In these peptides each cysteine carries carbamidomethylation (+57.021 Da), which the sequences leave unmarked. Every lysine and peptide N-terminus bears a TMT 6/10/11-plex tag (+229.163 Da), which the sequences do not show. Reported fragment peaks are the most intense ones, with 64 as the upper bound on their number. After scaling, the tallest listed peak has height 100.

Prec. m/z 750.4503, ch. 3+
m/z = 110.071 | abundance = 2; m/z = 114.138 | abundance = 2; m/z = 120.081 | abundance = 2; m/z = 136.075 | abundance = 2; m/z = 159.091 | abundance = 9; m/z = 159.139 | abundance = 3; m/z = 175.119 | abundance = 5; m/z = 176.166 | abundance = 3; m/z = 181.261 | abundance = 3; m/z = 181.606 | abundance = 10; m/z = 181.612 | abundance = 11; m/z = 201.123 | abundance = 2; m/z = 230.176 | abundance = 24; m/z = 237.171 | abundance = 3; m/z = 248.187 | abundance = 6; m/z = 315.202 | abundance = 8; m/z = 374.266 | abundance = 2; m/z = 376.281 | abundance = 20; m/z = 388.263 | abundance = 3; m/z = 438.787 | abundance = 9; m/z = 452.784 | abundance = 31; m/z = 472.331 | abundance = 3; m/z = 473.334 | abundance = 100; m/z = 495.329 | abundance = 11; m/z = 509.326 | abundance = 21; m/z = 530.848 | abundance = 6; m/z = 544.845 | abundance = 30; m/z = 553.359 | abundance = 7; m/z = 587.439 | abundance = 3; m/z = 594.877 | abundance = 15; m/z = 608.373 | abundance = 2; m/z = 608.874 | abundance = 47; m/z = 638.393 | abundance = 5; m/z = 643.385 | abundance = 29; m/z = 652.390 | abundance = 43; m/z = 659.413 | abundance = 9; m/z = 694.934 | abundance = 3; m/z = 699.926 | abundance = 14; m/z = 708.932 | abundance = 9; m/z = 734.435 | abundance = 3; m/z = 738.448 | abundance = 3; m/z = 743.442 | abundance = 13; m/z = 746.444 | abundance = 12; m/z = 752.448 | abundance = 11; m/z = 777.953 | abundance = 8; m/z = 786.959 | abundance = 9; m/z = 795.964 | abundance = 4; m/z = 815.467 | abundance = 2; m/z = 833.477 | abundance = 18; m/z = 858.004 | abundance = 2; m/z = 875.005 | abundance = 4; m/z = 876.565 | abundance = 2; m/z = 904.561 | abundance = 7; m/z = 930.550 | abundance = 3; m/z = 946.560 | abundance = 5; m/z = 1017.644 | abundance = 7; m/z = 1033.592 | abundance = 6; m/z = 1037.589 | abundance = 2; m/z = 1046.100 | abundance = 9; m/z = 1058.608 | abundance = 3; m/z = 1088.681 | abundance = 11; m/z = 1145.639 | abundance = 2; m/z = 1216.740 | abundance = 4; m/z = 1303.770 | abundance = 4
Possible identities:
* KTSELAQSLSSWPK, probability 99%
Mods: only the fixed ones; Chemical formula: C93[13C]12H172N21[15N]3O29; Theoretical neutral mass: 2248.3036 Da; Mass error: +11.3 ppm; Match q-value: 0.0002; Protein match: Hydrogenase-1 large chain (hyaB, P0ACD8); Position in protein: 144-157; Neutral mass: 2248.329 Da; Order not fixed by the main ion series: T2-S3
Matched peaks:
m/z = 110.071 | abundance = 2 | ann = ?; m/z = 114.138 | abundance = 2 | ann = ?; m/z = 120.081 | abundance = 2 | ann = ?; m/z = 136.075 | abundance = 2 | ann = ?; m/z = 159.091 | abundance = 9 | ann = imm(W); m/z = 159.139 | abundance = 3 | ann = ?; m/z = 175.119 | abundance = 5 | ann = ?; m/z = 176.166 | abundance = 3 | ann = ?; m/z = 181.261 | abundance = 3 | ann = ?; m/z = 181.606 | abundance = 10 | ann = ?; m/z = 181.612 | abundance = 11 | ann = ?; m/z = 201.123 | abundance = 2 | ann = SL internal; m/z = 230.176 | abundance = 24 | ann = ?; m/z = 237.171 | abundance = 3 | ann = y2++; m/z = 248.187 | abundance = 6 | ann = ?; m/z = 315.202 | abundance = 8 | ann = ?; m/z = 374.266 | abundance = 2 | ann = ?; m/z = 376.281 | abundance = 20 | ann = y1; m/z = 388.263 | abundance = 3 | ann = b3++; m/z = 438.787 | abundance = 9 | ann = ?; m/z = 452.784 | abundance = 31 | ann = b4++; m/z = 472.331 | abundance = 3 | ann = ?; m/z = 473.334 | abundance = 100 | ann = y2; m/z = 495.329 | abundance = 11 | ann = ?; m/z = 509.326 | abundance = 21 | ann = b5++; m/z = 530.848 | abundance = 6 | ann = ?; m/z = 544.845 | abundance = 30 | ann = b6++; m/z = 553.359 | abundance = 7 | ann = ?; m/z = 587.439 | abundance = 3 | ann = b1; m/z = 594.877 | abundance = 15 | ann = ?; m/z = 608.373 | abundance = 2 | ann = ?; m/z = 608.874 | abundance = 47 | ann = b7++; m/z = 638.393 | abundance = 5 | ann = ?; m/z = 643.385 | abundance = 29 | ann = b8-H2O++; m/z = 652.390 | abundance = 43 | ann = b8++; m/z = 659.413 | abundance = 9 | ann = y3; m/z = 694.934 | abundance = 3 | ann = ?; m/z = 699.926 | abundance = 14 | ann = b9-H2O++; m/z = 708.932 | abundance = 9 | ann = b9++; m/z = 734.435 | abundance = 3 | ann = ?; m/z = 738.448 | abundance = 3 | ann = ?; m/z = 743.442 | abundance = 13 | ann = b10-H2O++; m/z = 746.444 | abundance = 12 | ann = y4; m/z = 752.448 | abundance = 11 | ann = b10++; m/z = 777.953 | abundance = 8 | ann = ?; m/z = 786.959 | abundance = 9 | ann = b11-H2O++; m/z = 795.964 | abundance = 4 | ann = b11++; m/z = 815.467 | abundance = 2 | ann = y5-H2O; m/z = 833.477 | abundance = 18 | ann = y5; m/z = 858.004 | abundance = 2 | ann = ?; m/z = 875.005 | abundance = 4 | ann = ?; m/z = 876.565 | abundance = 2 | ann = a4; m/z = 904.561 | abundance = 7 | ann = b4; m/z = 930.550 | abundance = 3 | ann = ?; m/z = 946.560 | abundance = 5 | ann = y6; m/z = 1017.644 | abundance = 7 | ann = b5; m/z = 1033.592 | abundance = 6 | ann = y7; m/z = 1037.589 | abundance = 2 | ann = ?; m/z = 1046.100 | abundance = 9 | ann = ?; m/z = 1058.608 | abundance = 3 | ann = ?; m/z = 1088.681 | abundance = 11 | ann = b6; m/z = 1145.639 | abundance = 2 | ann = ?; m/z = 1216.740 | abundance = 4 | ann = b7; m/z = 1303.770 | abundance = 4 | ann = b8

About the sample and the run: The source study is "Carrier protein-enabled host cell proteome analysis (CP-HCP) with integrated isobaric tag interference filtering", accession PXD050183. Sample origin: Escherichia coli. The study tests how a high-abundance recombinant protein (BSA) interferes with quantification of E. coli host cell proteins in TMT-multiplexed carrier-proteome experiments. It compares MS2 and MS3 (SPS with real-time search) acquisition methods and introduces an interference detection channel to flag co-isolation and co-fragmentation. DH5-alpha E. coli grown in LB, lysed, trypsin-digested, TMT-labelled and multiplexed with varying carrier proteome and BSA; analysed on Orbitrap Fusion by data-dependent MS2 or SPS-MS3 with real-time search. The protease used was trypsin. Tandem mass spectra were obtained on Orbitrap Fusion by means of HCD fragmentation.